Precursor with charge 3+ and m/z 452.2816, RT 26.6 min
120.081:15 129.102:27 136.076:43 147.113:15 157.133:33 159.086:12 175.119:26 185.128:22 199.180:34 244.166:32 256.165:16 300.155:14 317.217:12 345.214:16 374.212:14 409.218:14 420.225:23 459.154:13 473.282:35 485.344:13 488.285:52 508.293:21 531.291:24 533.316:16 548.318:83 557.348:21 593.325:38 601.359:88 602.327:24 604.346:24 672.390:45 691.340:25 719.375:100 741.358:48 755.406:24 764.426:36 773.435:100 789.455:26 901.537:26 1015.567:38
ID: LLINKTDLVTPK
Match probability: 99%
Not ruled out: none in contention
PTMs: none; Molecular formula: C62H111N15O18; Calculated monoisotopic mass: 1353.8232 Da; Bonds covered: 7 of 11; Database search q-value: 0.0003; Taxon: Chlamydomonas reinhardtii; Order not shown by the fragments: D7-V9
Labelled peaks:
129.102	y1-H2O
147.113	y1
199.180	a2
244.166	y2
345.214	y3
508.293	y9 2+
672.390	y6
773.435	y7
901.537	y8
1015.567	y9
Apparently also in the isolation window: ALDAIC[+57.0215]LK, charge 2, m/z 452.25; its peaks: b2 185.128, b3 300.155, y3 420.225, y5 604.346, y6 719.375

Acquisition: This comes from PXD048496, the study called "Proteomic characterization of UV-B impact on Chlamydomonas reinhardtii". The sample analysed here came from Chlamydomonas reinhardtii. Recorded for this sample: material: cells, membrane-enriched pellet; treatment: control (UV-B blocked); time: 16 h; medium: High Salt Medium. Peptides were generated by digestion with trypsin. Instrument used: Q Exactive HF.